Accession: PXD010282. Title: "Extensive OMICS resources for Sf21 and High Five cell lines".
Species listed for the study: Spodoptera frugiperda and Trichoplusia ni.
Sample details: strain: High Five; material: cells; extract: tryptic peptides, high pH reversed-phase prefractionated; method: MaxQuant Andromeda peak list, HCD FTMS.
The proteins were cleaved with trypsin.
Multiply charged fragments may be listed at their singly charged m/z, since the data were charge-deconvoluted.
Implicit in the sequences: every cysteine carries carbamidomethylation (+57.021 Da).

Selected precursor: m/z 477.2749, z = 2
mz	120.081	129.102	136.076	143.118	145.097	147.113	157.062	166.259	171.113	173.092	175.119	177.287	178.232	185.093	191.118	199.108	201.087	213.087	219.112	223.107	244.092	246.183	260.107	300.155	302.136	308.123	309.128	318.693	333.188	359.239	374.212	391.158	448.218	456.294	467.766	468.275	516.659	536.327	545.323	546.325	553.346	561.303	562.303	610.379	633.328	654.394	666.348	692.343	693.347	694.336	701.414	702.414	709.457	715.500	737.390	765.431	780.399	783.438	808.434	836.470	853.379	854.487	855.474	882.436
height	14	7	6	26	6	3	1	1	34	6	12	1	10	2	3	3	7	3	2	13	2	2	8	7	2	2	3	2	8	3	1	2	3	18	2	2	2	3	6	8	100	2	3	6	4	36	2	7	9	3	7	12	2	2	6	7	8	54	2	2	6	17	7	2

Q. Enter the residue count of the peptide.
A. Peptide length = 9 residues.

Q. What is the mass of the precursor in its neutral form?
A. The value is 952.535 Da, the product of (m/z − 1.00728) and 2.

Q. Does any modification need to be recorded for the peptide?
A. No, none.

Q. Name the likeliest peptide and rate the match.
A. VAETPPALR
Certainty: 0.99

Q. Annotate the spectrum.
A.
- 175.119: y1
- 359.239: y3
- 456.294: y4
- 553.346: y5
- 654.394: y6
- 783.438: y7
- 171.113: b2
- 300.155: b3
- 666.348: b7
- 318.693: y6-H2O++
- 765.431: y7-H2O
- 836.470: y8-H2O
- 143.118: a2
- 468.275: precursor-H2O++
- 173.092: int(AE-CO)
- 199.108: int(TP)
- 201.087: int(AE)
- 302.136: int(AET)

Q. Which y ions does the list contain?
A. y1, y3, y4, y5, y6 and y7.

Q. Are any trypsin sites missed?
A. It has none.